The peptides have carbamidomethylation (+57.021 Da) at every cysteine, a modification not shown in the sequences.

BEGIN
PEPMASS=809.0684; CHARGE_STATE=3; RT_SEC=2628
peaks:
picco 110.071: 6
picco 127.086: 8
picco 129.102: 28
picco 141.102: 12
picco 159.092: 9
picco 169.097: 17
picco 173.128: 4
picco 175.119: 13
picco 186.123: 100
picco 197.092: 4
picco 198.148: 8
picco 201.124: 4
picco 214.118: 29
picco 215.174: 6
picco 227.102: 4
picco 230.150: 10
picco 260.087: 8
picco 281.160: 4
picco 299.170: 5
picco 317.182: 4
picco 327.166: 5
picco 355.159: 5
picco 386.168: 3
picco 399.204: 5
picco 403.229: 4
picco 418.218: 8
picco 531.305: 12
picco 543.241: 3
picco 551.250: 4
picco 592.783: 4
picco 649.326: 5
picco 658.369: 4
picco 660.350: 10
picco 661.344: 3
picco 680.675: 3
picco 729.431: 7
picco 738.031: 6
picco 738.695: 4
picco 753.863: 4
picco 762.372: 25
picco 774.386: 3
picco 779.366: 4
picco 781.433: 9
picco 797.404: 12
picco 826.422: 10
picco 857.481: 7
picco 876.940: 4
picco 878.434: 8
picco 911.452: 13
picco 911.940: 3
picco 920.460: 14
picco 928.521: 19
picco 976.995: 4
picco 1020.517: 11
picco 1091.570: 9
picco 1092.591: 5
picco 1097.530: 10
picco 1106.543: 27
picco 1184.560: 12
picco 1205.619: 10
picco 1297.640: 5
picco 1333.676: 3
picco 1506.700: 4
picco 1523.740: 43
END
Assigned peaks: 110.071 is immonium H | 159.092 is immonium W | 173.128 is int(SL-CO) | 175.119 is y1 | 186.123 is a2 | 197.092 is b2-NH3 | 201.124 is int(SL) | 214.118 is b2 | 227.102 is int(PE) | 230.150 is int(TK) | 260.087 is int(GDS) | 299.170 is int(STK-H2O) | 317.182 is int(STK) | 386.168 is b4 | 399.204 is y6++ | 418.218 is y3 | 531.305 is y4 | 592.783 is y9++ | 649.326 is y10++ | 660.350 is y5 | 738.031 is y19+++ | 753.863 is y12-NH3++ | 762.372 is y12++ | 797.404 is y6 | 826.422 is y13++ | 876.940 is y14++ | 911.452 is y7 | 911.940 is y15-NH3++ | 920.460 is y15++ | 976.995 is y16++ | 1020.517 is y17++ | 1097.530 is y8 | 1106.543 is y19++ | 1184.560 is y9 | 1297.640 is y10 | 1506.700 is y12-NH3 | 1523.740 is y12
First choice: NVGDSLSTKPELSWNHELGWR
Chance of being right: 50%
Next best: NVGDSISTKPELSWNHELGWR (confidence 50%)
Mass alone cannot separate the I and L versions.

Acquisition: For digestion, trypsin was used. These are HCD spectra acquired on Q Exactive.